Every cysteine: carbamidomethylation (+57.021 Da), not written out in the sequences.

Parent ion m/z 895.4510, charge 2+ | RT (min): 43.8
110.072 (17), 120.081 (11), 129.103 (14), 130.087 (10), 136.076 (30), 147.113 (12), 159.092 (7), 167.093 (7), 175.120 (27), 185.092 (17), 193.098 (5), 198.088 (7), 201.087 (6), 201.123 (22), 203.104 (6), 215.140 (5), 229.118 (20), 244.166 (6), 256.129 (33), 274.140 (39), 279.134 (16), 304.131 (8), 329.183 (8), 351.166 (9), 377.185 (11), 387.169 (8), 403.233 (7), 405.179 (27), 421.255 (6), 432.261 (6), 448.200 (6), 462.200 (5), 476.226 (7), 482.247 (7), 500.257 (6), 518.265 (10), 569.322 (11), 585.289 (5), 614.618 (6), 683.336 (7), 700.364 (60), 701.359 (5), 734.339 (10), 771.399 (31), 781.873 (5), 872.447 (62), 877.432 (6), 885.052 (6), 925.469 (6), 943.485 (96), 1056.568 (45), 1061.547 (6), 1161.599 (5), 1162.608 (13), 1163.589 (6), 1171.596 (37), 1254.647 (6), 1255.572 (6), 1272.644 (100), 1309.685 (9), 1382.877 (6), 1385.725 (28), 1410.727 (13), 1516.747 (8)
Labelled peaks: y1+ (175.120) | y3+ (403.233) | y6+ (700.364) | y7+ (771.399) | y8+ (872.447) | y9+ (943.485) | y10+ (1056.568) | y11+ (1171.596) | y12+ (1272.644) | y13+ (1385.725) | b2+ (203.104) | b3+ (274.140) | b4+ (405.179) | b5+ (518.265) | b7+ (734.339) | y6-NH3+ (683.336) | y9-H2O+ (925.469) | b2-H2O+ (185.092) | b3-H2O+ (256.129) | b4-H2O+ (387.169) | b5-H2O+ (500.257) | a4+ (377.185) | internal AE (201.087) | internal DI-CO (201.123) | internal IT (215.140) | internal DI (229.118) | internal TAM (304.131)
Peptide call: TTAMITDIATAPAEIDR
Confidence: 99%
PTMs: none
Formula: C75H128N20O28S
Monoisotopic mass: 1788.8928 Da
Precursor error: -3.0 ppm
Bond coverage: 12 of 16
Protein's organism: Saccharomyces cerevisiae
Order not fixed by the main ion series: P12-E14, I15-D16

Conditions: Origin (species): Saccharomyces cerevisiae. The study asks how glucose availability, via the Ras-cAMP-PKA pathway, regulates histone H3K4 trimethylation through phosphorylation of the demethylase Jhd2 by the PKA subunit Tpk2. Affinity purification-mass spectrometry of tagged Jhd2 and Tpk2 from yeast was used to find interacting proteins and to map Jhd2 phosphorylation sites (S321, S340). Sample conditions: material: affinity-purified protein complexes from cell lysate; medium: YPD rich medium; time: grown to OD600 1.0; extract: anti-FLAG or IgG bead affinity purification, on-bead trypsin digest. Protein digestion was performed with trypsin. Acquired on Q Exactive HF with HCD.